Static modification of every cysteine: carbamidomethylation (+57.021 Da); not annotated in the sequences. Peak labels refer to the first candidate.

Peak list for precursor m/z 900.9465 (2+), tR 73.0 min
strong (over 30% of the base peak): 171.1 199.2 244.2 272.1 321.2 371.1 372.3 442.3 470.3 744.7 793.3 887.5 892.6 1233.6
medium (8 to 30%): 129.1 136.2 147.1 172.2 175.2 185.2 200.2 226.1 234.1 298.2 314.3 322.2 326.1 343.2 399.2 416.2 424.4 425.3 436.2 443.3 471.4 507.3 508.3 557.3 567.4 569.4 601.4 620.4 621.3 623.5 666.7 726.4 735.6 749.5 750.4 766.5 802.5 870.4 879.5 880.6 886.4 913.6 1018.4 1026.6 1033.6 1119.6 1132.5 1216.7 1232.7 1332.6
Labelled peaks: 147.1: y1, 234.1: y2, 321.2: y3, 436.2: y4, 507.3: y5, 620.4: y6, 886.4: y8, 1232.7: y11, 744.7: y14^2+, 199.2: b2, 314.3: b3, 371.1: b4, 470.3: b5, 569.4: b6, 129.1: y1-18, 766.5: b8-18, 171.1: a2, 343.2: a4, 442.3: a5
Best candidate: VVDGVVNTMHEIADSSK 0.99
Modifications: none
Formula: C75H125N21O28S
Monoisotopic mass: 1799.8724 Da
Precursor error: +3.4 ppm
Explained intensity: 40%
Bond coverage: 12 of 16
Measured neutral mass: 1799.878 Da

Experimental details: Source organism: Salmonella phage SPN3US. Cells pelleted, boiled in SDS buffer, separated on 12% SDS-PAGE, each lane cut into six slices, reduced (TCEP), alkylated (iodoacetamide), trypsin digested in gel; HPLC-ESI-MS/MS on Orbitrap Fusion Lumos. The proteins had been digested by trypsin. The instrument in this experiment was Orbitrap Fusion Lumos. Low-resolution MS/MS; allow 0.5 m/z on fragment masses.